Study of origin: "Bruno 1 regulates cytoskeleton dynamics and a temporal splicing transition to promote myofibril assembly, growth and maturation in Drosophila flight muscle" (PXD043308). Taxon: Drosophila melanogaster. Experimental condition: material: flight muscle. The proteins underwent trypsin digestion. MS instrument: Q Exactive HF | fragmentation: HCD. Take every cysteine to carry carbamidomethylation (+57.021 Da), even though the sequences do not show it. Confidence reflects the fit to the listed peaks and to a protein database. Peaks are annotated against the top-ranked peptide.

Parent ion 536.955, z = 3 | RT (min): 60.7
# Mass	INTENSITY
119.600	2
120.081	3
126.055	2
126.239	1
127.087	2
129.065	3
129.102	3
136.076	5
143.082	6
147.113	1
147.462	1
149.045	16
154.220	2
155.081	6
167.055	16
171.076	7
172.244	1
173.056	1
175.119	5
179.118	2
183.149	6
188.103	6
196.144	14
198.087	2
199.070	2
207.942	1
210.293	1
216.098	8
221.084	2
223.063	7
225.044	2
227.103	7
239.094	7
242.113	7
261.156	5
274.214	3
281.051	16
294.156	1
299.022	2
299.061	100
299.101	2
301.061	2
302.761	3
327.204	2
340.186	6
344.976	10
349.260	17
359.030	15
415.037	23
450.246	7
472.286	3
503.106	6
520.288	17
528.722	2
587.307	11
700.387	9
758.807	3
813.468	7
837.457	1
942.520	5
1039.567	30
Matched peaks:
175.119  y1
450.246  y3
587.307  y4
294.156  y4++
700.387  y5
813.468  y6
942.520  y7
1039.567  y8
520.288  y8++
216.098  b2
198.087  b2-H2O
199.070  b2-NH3
188.103  a2
242.113  int(SGP)
340.186  int(LPE)
120.081  imm. F
Ranking:
1. NTSGPLPEIIHQFR (firm)
Chemical formula: C72H113N21O21 | Share of listed intensity explained: 27% | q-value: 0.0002 | From protein: Dolichyl-diphosphooligosaccharide--protein glycosyltransferase subunit 2 (OstDelta, Q7K110) | Location: 517-530 | Neutral mass: 1607.843 Da | Residues whose order the peaks leave open: N1-T2, S3-L6, Q12-F13